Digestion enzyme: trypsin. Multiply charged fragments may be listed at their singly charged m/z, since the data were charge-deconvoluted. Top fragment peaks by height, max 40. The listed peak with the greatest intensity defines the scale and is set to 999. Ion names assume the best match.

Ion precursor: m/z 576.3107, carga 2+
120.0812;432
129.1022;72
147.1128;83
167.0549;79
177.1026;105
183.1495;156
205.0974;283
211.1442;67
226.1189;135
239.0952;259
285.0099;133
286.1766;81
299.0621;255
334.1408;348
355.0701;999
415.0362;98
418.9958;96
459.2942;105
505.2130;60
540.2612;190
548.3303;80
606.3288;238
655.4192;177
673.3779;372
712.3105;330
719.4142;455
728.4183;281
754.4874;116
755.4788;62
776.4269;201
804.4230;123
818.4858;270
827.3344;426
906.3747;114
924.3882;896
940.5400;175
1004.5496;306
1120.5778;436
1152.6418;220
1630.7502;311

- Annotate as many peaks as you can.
  120.0812 [imm. F], 129.1022 [y1-H2O], 147.1128 [y1], 177.1026 [a2], 205.0974 [b2], 334.1408 [b3], 459.2942 [y4], 606.3288 [y5], 655.4192 [y6-CH4SO], 719.4142 [y6], 754.4874 [y7-CH4SO], 818.4858 [y7], 1004.5496 [y9]

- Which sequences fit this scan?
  {"FGEVLM[Oxidation]AQLK": 0.99}